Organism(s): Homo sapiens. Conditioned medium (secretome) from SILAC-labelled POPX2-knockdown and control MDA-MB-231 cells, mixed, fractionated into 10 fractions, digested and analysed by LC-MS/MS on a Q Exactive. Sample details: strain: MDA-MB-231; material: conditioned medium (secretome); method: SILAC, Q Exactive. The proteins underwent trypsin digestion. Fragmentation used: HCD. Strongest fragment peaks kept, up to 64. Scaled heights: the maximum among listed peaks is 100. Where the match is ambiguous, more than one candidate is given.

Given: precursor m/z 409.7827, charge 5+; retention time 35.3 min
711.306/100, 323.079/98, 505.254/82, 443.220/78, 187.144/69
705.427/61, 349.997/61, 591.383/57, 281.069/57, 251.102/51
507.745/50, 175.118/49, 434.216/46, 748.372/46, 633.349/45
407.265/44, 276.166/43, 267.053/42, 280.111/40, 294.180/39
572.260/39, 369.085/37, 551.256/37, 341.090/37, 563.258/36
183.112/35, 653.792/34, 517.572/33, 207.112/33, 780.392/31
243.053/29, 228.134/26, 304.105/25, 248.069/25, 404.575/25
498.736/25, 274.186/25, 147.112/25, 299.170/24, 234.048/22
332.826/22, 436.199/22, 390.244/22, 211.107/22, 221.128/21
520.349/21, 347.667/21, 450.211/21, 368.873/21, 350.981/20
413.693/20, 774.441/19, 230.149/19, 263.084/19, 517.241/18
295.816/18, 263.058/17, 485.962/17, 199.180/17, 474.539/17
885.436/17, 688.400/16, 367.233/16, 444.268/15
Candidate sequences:
- SC(+57.02)FTKDYEEHDKAC(+57.02)VR 99%
Elemental formula: C85H129N25O30S2
Theoretical neutral mass: 2043.8779 Da
Precursor error: -0.4 ppm
Share of listed intensity explained: 36%
Cleavages seen: 13 of 15
Protein match: Macrophage colony-stimulating factor 1 (CSF1, P09603)
Residues: 121-136
Observed mass: 2043.877 Da
Ions assigned: 175.118 y1 | 248.069 b2 | 274.186 y2 | 295.816 y7^3+ | 434.216 y3 | 436.199 y10^3+ | 443.220 y7^2+ | 474.539 y11^3+ | 498.736 y8-H2O^2+ | 505.254 y4 | 507.745 y8^2+ | 517.241 y12^3+ | 517.572 y12^3+ 13C | 563.258 y9-H2O^2+ | 572.260 y9^2+ | 633.349 y5 | 653.792 y10^2+ | 711.306 y11^2+ | 748.372 y6 | 885.436 y7